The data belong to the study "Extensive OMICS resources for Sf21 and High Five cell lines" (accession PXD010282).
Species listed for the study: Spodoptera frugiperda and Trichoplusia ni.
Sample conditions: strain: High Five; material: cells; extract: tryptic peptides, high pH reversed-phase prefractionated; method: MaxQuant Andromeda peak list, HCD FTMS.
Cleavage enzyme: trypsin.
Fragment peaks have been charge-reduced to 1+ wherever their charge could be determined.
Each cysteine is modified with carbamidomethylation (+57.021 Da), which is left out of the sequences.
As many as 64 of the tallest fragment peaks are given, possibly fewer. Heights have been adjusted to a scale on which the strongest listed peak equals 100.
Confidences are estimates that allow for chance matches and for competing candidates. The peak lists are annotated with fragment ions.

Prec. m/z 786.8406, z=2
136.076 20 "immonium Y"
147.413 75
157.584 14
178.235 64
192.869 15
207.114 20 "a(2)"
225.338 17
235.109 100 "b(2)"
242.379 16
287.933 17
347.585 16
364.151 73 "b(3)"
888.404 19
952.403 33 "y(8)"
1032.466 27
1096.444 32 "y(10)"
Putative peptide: YAEIGSPDSTEEM[Oxidation]K
Est. probability: 0.90
Next best: none
PTMs: oxidation on M13
Formula: C65H101N15O28S
Theoretical neutral mass: 1571.6661 Da
Precursor mass error: +0.3 ppm
Explained intensity: 50%
Bond coverage: 4 of 13
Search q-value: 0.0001
Measured neutral mass: 1571.667 Da
Residues whose order the peaks leave open: Y1-A2, G5-S6, P7-K14